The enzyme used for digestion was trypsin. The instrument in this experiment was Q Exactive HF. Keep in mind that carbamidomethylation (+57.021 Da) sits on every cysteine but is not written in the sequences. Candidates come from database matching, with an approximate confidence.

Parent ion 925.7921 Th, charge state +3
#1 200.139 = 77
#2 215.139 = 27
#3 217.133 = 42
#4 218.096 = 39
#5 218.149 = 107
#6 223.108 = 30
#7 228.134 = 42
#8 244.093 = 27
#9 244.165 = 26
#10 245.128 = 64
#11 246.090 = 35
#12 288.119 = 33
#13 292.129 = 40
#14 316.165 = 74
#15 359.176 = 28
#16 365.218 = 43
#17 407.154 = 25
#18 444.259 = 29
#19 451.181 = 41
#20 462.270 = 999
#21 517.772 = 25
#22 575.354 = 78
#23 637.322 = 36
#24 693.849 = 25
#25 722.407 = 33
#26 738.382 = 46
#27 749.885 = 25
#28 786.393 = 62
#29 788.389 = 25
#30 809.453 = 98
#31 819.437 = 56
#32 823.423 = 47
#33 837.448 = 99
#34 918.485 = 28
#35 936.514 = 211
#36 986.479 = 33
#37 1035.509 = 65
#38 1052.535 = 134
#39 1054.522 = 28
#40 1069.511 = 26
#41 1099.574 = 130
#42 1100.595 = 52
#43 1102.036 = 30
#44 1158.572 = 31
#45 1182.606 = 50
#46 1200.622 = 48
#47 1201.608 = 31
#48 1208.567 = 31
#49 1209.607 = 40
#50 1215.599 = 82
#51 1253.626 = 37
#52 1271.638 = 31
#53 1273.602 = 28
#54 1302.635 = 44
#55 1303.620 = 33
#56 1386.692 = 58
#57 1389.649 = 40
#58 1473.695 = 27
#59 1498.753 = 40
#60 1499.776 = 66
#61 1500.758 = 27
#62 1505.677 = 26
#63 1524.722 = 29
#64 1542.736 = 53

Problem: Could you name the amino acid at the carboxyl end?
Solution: K, that is, lysine.

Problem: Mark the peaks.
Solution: [(218.149, "y2 +AK"), (365.218, "y3 +F"), (462.270, "y4 +P"), (575.354, "y5 +I"), (809.453, "y7 +SF"), (1052.535, "y9 +QD"), (1215.599, "y10 +Y"), (1302.635, "y11 +S"), (1389.649, "y12 +S"), (215.139, "b2 +IT"), (637.322, "b6"), (738.382, "b7 +T"), (837.448, "b8 +V"), (936.514, "b9 +V"), (1099.574, "b10 +Y"), (1200.622, "b11 +T"), (1271.638, "b12 +A"), (1386.692, "b13 +D"), (693.849, "b13^2"), (1473.695, "b14 +S"), (200.139, "y2-H2O"), (444.259, "y4-H2O"), (1035.509, "y9-NH3"), (517.772, "y9-H2O^2"), (819.437, "b8-H2O"), (1182.606, "b11-H2O"), (1542.736, "b15-H2O"), (217.133, "int. PF-CO"), (244.093, "int. QD"), (245.128, "int. PF"), (288.119, "int. TAD"), (292.129, "int. YQ"), (316.165, "int. PFA"), (407.154, "int. YQD"), (451.181, "int. YTAD")]

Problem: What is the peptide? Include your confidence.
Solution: ITDGIHTVVYTADSSYQDSFIPFAK - 99%

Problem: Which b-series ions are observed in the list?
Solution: b2, b6, b7, b8, b9, b10, b11, b12, b13 and b14.